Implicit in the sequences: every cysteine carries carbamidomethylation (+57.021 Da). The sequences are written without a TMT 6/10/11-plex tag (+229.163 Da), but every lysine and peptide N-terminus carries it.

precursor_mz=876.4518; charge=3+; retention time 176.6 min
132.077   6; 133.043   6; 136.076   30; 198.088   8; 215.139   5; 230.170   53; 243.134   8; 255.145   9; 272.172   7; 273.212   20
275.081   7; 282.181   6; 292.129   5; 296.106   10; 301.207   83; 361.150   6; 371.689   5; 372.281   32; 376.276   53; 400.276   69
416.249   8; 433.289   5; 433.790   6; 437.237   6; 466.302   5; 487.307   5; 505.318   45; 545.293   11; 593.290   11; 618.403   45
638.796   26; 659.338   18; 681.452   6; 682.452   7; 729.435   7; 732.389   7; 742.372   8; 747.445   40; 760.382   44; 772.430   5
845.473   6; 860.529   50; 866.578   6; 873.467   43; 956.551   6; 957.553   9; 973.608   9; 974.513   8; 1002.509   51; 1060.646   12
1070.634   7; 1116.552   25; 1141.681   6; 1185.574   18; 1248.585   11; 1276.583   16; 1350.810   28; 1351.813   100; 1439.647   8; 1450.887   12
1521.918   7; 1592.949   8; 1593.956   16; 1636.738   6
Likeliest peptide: WENTLENCYQSILELEK 99%
Modified residues: only the fixed ones
Calculated monoisotopic mass: 2626.3354 Da
Precursor mass error: -0.7 ppm
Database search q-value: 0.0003
Protein: Nostrin (NOSTRIN, Q8IVI9)
Position in protein: 201-217
Observed mass: 2626.334 Da
Order not shown by the fragments: none
Ion assignments: 133.043 -> C(cam) immonium | 136.076 -> Y immonium | 215.139 -> int TL | 230.170 -> intact tag | 243.134 -> int LE | 275.081 -> int NC | 292.129 -> int YQ | 376.276 -> y(1) | 416.249 -> b(1) | 487.307 -> y(6)(2+) | 505.318 -> y(2) | 545.293 -> b(2) | 618.403 -> y(3) | 659.338 -> b(3) | 729.435 -> y(4)-18 | 732.389 -> a(4) | 742.372 -> b(4)-18 | 747.445 -> y(4) | 760.382 -> b(4) | 845.473 -> a(5) | 860.529 -> y(5) | 873.467 -> b(5) | 973.608 -> y(6) | 974.513 -> a(6) | 1002.509 -> b(6) | 1060.646 -> y(7) | 1116.552 -> b(7) | 1248.585 -> a(8) | 1276.583 -> b(8) | 1439.647 -> b(9) | 1636.738 -> b(11)-18

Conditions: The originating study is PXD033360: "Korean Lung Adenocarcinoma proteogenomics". The biological source of the sample is Homo sapiens. Conditions of this sample: material: lung tissue; clinical group: never-smoker lung adenocarcinoma without EGFR or ALK alteration; extract: tryptic peptides, high-pH reversed-phase fraction, global proteome; fraction: 15. Digestion enzyme: trypsin. Instrument: Q Exactive (fragmentation by HCD).